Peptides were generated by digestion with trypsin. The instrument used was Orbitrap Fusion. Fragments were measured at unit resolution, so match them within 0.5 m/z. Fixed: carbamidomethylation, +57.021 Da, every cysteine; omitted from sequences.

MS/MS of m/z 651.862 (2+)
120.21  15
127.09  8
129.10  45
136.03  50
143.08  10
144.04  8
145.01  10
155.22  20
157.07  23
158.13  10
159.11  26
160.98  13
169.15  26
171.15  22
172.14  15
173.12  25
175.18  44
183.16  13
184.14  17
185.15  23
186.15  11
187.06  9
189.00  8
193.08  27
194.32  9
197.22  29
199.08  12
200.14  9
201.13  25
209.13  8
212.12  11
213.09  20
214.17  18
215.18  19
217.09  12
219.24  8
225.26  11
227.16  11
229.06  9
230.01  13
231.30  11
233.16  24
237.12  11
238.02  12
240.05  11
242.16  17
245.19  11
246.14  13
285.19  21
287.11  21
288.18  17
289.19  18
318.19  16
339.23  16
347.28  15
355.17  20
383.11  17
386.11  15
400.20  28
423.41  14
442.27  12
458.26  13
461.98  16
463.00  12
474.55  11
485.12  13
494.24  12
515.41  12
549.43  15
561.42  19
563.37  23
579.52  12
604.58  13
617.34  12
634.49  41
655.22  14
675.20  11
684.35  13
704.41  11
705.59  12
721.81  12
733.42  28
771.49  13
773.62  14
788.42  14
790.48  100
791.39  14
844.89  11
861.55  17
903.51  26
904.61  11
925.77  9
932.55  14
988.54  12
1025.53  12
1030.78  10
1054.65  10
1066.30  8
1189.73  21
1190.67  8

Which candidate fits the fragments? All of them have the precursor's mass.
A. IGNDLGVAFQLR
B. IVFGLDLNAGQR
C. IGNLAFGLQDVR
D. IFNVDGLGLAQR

Option: A; peptide: IGNDLGVAFQLR. Tally of matched b and y ions: 11 for A, 4 for B, 4 for C and 3 for D.

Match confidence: 0.99
Explained peaks: Imm-F (120.21); a2 (143.08); b2 (171.15); y1 (175.18); b3 (285.19); b4-NH3 (383.11); b4 (400.20); y4 (563.37); y5-NH3 (617.34); y5 (634.49); y6 (733.42); y7 (790.48); y7 iso1 (791.39); y8 (903.51); y8 iso1 (904.61); y11 (1189.73); y11 iso1 (1190.67)